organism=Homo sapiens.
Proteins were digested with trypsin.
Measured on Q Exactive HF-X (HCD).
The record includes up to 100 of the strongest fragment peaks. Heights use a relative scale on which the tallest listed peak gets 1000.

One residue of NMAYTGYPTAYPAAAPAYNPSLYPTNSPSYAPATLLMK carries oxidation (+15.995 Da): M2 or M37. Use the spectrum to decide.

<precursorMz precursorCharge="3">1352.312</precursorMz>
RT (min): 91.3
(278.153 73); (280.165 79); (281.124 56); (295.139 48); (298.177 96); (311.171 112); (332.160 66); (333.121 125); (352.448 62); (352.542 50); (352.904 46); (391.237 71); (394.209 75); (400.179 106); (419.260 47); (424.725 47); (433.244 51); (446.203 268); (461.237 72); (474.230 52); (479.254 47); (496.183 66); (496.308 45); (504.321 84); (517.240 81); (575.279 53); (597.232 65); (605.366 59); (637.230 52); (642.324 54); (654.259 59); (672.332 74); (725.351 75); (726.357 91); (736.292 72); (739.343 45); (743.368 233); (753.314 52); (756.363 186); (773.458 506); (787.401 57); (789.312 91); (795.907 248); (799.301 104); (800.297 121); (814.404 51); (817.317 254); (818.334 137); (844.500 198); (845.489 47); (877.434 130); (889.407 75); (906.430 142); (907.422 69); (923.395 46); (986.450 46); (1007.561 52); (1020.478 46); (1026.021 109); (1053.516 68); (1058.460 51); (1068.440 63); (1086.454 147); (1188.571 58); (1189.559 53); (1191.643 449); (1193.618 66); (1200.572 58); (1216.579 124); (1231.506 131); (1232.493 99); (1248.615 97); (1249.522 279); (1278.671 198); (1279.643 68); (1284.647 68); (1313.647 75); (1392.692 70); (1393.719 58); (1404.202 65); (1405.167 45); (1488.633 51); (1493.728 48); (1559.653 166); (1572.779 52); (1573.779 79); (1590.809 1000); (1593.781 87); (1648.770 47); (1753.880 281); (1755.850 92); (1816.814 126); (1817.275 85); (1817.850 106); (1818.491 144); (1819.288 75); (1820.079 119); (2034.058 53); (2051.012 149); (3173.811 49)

Evidence: y7+ at 773.458, y11+ at 1191.643 and y15+ at 1590.809. Fits M2. Does not fit M37. NM[+15.9949]AYTGYPTAYPAAAPAYNPSLYPTNSPSYAPATLLMK, with M2 as the site.

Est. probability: 0.99
Interpreted peaks: 278.153 is y2+ +MK, 391.237 is y3+ +L, 504.321 is y4+ +L, 605.366 is y5+ +T, 773.458 is y7+ +PA, 844.500 is y8+ +A, 1007.561 is y9+ +Y, 1191.643 is y11+ +PS, 1278.671 is y12+ +S, 1392.692 is y13+ +N, 1590.809 is y15+ +PT, 795.907 is y15++, 1753.880 is y16+ +Y, 877.434 is y16++, 2051.012 is y19+ +PSL, 1026.021 is y19++, 1248.615 is y23++, 333.121 is b3+ +NM[+15.9949]A, 496.183 is b4+ +Y, 597.232 is b5+ +T, 654.259 is b6+ +G, 817.317 is b7+ +Y, 1086.454 is b10+ +PTA, 1249.522 is b11+ +Y, 1488.633 is b14+ +PAA, 1559.653 is b15+ +A, 1572.779 is y15-H2O+, 1573.779 is y15-NH3+, 787.401 is y15-NH3++, 637.230 is b6-NH3+, 753.314 is b7-CH4SO+, 799.301 is b7-H2O+, 800.297 is b7-NH3+, 1068.440 is b10-H2O+, 1231.506 is b11-H2O+, 1232.493 is b11-NH3+, 1058.460 is a10+, 280.165 is internal PSL-H2O, 298.177 is internal PSL, 311.171 is internal PAAA, 332.160 is internal AYP, 400.179 is internal PTNS, 446.203 is internal PAYN, 461.237 is internal PSLY, 496.308 is internal PATLL